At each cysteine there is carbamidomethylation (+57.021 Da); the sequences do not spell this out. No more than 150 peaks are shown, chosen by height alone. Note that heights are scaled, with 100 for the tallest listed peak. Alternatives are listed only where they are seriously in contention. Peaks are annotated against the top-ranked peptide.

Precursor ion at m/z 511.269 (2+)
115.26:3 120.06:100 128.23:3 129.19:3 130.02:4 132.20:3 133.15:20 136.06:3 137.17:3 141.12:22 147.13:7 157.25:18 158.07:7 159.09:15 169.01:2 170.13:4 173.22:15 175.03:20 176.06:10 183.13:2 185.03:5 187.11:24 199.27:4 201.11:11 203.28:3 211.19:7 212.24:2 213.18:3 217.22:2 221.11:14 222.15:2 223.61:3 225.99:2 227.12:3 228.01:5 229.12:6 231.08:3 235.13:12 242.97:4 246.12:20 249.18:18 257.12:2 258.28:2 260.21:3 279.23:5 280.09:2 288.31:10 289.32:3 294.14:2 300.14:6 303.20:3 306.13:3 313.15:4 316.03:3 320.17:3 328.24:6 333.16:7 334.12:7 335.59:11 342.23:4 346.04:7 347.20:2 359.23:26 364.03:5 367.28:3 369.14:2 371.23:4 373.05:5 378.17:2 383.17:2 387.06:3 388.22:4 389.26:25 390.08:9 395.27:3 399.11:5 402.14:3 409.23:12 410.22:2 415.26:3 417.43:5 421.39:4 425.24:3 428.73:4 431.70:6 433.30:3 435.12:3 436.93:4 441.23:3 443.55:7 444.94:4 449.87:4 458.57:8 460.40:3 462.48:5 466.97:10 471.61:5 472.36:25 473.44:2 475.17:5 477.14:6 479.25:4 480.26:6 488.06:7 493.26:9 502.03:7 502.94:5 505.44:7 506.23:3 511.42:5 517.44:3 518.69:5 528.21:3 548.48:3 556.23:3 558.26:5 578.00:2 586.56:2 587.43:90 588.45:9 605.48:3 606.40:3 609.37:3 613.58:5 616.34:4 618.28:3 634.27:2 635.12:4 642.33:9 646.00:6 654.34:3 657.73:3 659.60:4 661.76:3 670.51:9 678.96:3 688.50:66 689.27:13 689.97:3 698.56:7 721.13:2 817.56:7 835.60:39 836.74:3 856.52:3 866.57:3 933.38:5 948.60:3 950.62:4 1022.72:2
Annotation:
175.03  y1 +R
246.12  y2 +A
359.23  y3 +I
472.36  y4 +L
587.43  y5 +D
688.50  y6 +T
835.60  y7 +F
950.62  y8 +D
187.11  b2 +AD
157.25  y1-H2O
670.51  y6-H2O
466.97  y8-H2O²⁺
159.09  a2
120.06  F immonium
473.44  y4 13C
588.45  y5 13C
836.74  y7 13C
Best hit: ADFTDLIAR 99%
Intensity explained: 42%
Bond coverage: 8 of 8
Precursor neutral mass: 1020.523 Da
Residues whose order the peaks leave open: none

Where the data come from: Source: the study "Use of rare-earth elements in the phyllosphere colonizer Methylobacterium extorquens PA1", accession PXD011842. The sample originates from Methylorubrum extorquens PA1. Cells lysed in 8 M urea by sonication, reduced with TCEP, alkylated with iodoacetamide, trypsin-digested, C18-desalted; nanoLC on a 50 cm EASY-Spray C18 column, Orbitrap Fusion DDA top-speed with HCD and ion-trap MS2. Recorded for this sample: strain: PA1; material: bacterial cells. Digestion protease: trypsin. The spectra come from Orbitrap Fusion, and fragmentation was by HCD. Fragment tolerance: 0.5 m/z.